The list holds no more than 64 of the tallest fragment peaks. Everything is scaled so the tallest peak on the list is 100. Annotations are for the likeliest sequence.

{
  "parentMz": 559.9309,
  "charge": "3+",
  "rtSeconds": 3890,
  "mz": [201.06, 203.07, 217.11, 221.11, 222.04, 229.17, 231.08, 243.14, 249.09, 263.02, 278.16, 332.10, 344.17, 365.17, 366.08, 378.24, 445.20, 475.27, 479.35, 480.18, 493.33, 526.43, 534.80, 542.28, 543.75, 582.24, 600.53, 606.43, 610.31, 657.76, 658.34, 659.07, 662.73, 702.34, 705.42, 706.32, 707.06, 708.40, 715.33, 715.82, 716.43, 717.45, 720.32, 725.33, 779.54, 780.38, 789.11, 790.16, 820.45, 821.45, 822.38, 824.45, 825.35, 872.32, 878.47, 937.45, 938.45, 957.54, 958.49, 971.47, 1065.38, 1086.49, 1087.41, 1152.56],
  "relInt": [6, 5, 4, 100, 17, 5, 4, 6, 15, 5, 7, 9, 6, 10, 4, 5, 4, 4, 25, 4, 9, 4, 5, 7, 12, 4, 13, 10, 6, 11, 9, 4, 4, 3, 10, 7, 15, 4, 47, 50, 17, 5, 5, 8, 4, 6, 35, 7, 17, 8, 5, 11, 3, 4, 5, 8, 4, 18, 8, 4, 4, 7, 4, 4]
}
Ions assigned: 221.11 a2+, 249.09 b2+, 278.16 y2+, 365.17 y3+, 475.27 y4-H2O+, 479.35 y8++ or b4+, 493.33 y4+, 543.75 y9++, 600.53 y10++, 606.43 y5+, 657.76 y11++ or b11++, 705.42 y6+, 715.82 y12++, 789.11 y13++, 820.45 y7+, 821.45 y7+ iso1, 957.54 y8+, 958.49 y8+ iso1, 1086.49 y9+, 1087.41 y9+ iso1
Leading candidate: TFDDLEHDVIQSMK
Match confidence: 99%
Formula: C72H112N18O26S
Calculated monoisotopic mass: 1676.7716 Da
Explained intensity: 55%
Peptide ends: one end was not made by the enzyme

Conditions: The origin of the sample is Arabidopsis thaliana. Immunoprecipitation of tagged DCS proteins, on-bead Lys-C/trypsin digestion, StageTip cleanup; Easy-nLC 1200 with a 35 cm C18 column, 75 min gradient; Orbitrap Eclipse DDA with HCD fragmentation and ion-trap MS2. Proteins were cut into peptides with trypsin. Dissociation method: HCD. MS2 resolution: low (0.5 m/z tolerance).